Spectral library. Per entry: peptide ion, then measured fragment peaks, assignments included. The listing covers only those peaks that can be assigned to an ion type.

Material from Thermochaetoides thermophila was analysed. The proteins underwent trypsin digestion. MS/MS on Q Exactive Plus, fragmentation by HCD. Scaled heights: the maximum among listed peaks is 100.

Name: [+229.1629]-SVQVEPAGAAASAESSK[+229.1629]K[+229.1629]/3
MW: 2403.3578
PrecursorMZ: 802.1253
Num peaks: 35
226.118 13 internal PAG
230.170 44 whole tag
297.155 7 internal PAGA
317.202 19 b1
368.191 8 internal PAGAA
376.275 17 y1
416.269 21 b2
454.300 15 y4(2+)
518.823 8 y5(2+)
544.328 33 b3
597.859 11 y7(2+)
633.377 9 y8(2+)
643.397 36 b4
668.894 12 y9(2+)
732.921 13 y11(2+)
772.439 100 b5
796.123 16 parent-H2O(3+)
796.457 44 parent-NH3(3+)
816.967 68 y13(2+)
820.564 9 y3
881.490 19 y14(2+)
881.991 24 y14(2+)+i
907.595 22 y4
931.023 12 y15(2+)
931.527 16 y15(2+)+i
940.533 8 b7
986.547 10 y16-NH3(2+)
995.052 10 y16(2+)
1015.052 8 b17(2+)
1036.646 16 y5
1068.589 10 b9
1107.679 13 y6
1194.708 23 y7
1265.738 15 y8
1464.834 7 y11
Chance of being right: 99%

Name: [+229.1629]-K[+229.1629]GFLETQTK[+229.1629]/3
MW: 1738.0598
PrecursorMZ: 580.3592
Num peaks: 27
230.170 57 whole tag
294.188 5 y3-H2O(2+)
322.728 7 b2(2+)
376.275 51 y1
396.262 53 b3(2+)
452.804 42 b4(2+)
477.323 69 y2
517.325 100 b5(2+)
567.850 39 b6(2+)
574.357 79 parent-H2O(3+)
574.689 98 parent-NH3(3+)
587.427 9 b1
588.353 11 y3-NH3
605.381 39 y3
622.874 7 b7-H2O(2+)
631.878 47 b7(2+)
682.403 18 b8(2+)
706.429 73 y4
763.524 6 a3
817.459 6 y5-H2O
835.472 42 y5
904.603 9 b4
948.555 19 y6
1033.644 17 b5
1134.690 7 b6
1152.642 11 y8
1262.756 6 b7
Chance of being right: 99%

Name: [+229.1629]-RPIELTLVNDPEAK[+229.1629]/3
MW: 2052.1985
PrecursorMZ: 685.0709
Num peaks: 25
227.102 4 internal PE
230.170 15 whole tag
337.207 23 y4(2+)
363.228 4 b4(2+)
376.275 28 y1
447.312 26 y2
461.289 5 b6-H2O(2+)
470.294 18 b6(2+)
517.831 5 b7-H2O(2+)
526.836 37 b7(2+)
558.344 4 y3-H2O
633.392 14 b9(2+)
673.407 100 y4
682.393 8 b10-NH3(2+)
690.905 66 b10(2+)
788.435 12 y5
902.477 21 y6
939.585 10 b6
1001.546 5 y7
1024.670 6 a7
1052.665 13 b7
1123.733 4 a8
1151.735 6 b8
1265.776 5 b9
1380.802 10 b10
Chance of being right: 99%

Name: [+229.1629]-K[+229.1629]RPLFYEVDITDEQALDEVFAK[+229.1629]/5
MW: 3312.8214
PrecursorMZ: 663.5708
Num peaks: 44
102.055 5 imm(E)
120.080 19 imm(F)
157.133 3 internal AL-CO
185.128 3 internal AL
201.123 4 internal EV-CO
217.081 10 internal TD
229.117 8 internal EV
230.170 10 whole tag
245.076 22 internal DE
300.154 5 internal ALD
346.123 3 internal TDE
358.159 4 internal LDE
373.134 4 internal DEQ
376.275 41 y1
447.312 54 y2
464.949 6 b7(3+)
497.972 3 b8(3+)
536.315 43 b9(3+)
574.010 8 b10(3+)
574.344 10 b10(3+)+i
594.380 91 y3
607.693 8 b11(3+)
608.028 11 b11(3+)+i
646.035 32 b12(3+)
689.051 15 b13(3+)
693.449 15 y4
696.922 13 b7(2+)
731.736 7 b14(3+)
732.070 12 b14(3+)+i
746.459 10 b8(2+)
755.410 5 b15(3+)
755.748 8 b15(3+)+i
795.461 3 b9-NH3(2+)
803.970 100 b9(2+)
822.491 7 y5
860.512 32 b10(2+)
902.031 4 b11-H2O(2+)
911.037 18 b11(2+)
937.519 12 y6
968.549 42 b12(2+)
1033.071 23 b13(2+)
1097.099 9 b14(2+)
1132.620 5 b15(2+)
1133.119 8 b15(2+)+i
Chance of being right: 99%